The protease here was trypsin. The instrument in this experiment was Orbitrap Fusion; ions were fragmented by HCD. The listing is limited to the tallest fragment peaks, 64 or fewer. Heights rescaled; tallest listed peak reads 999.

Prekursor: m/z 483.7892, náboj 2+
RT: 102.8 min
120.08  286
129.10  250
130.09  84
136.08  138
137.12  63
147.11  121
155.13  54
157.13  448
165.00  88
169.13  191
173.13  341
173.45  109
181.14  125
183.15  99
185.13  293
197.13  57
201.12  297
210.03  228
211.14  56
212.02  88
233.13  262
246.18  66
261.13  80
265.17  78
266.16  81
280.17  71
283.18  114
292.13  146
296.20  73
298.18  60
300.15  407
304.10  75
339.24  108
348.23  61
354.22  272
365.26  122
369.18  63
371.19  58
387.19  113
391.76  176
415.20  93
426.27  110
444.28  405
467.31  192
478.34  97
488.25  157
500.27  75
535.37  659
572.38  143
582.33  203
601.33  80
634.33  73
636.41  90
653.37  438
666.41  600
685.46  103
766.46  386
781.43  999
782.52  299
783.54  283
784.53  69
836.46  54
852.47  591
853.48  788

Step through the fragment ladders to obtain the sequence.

A precursor at m/z 483.7892 with charge 2+ means a neutral mass of 965.564 Da.

Here is the y series, read from the C-terminus and starting from water plus a proton (19.018):
y1 155.13: +136.11 = K(+8.01)
y2 283.18: +128.05 = Q
y3 354.22: +71.04 = A
y4 467.31: +113.09 = L/I
y5 582.33: +115.02 = D
y6 653.37: +71.04 = A
y7 766.46: +113.09 = L/I
y8 853.48: +87.02 = S
The whole peptide (MH+) lies 113.09 above the last y ion, matching L/I

b-ion series, N-terminus onward, starting at 1.007 (a proton):
b2 201.12: +200.11 = a gap, perhaps L/I + S, or T + V
b ion 500.27: +299.15 = a gap, perhaps L/I + W

Record: peptide ISLADIAQK(+8.01), matched; mass 965.564 Da, calculated. The masses do not tell L from I, so that choice is not read from the ladders.

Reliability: 99%
Annotated peaks: 853.48 [y8]; 653.37 [y6]; 300.15 [internal LAD]; 766.46 [y7]; 173.13 [a2]; 201.12 [b2]; 354.22 [y3]; 582.33 [y5]; 467.31 [y4]; 283.18 [y2]; 266.16 [y2-NH3]; 265.17 [y2-H2O]; 500.27 [b5]; 296.20 [b3-H2O]; 137.12 [y1-H2O]; 371.19 [internal ADIA]; 836.46 [y8-NH3]; 155.13 [y1]